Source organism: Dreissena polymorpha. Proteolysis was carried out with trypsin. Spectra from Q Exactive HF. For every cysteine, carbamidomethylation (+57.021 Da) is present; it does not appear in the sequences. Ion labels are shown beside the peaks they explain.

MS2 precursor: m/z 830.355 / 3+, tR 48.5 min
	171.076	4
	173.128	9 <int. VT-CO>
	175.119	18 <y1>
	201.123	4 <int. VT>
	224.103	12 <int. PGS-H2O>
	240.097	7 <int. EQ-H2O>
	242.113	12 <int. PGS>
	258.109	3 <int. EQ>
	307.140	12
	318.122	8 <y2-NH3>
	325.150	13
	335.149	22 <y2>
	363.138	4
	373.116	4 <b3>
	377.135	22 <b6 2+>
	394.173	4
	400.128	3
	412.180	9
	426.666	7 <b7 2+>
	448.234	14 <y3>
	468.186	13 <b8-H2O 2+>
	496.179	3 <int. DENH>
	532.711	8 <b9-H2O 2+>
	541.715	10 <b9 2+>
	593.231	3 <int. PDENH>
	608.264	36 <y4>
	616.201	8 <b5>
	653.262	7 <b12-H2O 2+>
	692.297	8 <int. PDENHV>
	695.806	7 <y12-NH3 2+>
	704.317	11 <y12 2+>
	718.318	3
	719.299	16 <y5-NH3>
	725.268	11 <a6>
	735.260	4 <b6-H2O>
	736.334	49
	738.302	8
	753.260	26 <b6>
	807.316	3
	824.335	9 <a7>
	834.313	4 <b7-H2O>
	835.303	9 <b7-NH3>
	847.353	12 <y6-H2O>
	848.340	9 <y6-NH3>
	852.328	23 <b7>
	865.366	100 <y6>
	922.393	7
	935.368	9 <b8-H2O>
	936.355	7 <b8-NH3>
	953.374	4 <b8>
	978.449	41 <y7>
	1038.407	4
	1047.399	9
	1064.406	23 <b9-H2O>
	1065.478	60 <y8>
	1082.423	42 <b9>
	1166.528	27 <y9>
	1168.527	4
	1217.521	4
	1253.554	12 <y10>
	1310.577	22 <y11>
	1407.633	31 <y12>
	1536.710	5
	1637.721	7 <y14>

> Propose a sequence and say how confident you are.
#1 CPDENHVTEPGSTSIEQCLCR, probability 0.99

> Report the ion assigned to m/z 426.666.
m/z 426.666 is b7 2+: the first 7 residues (CPDENHV), charge 2+.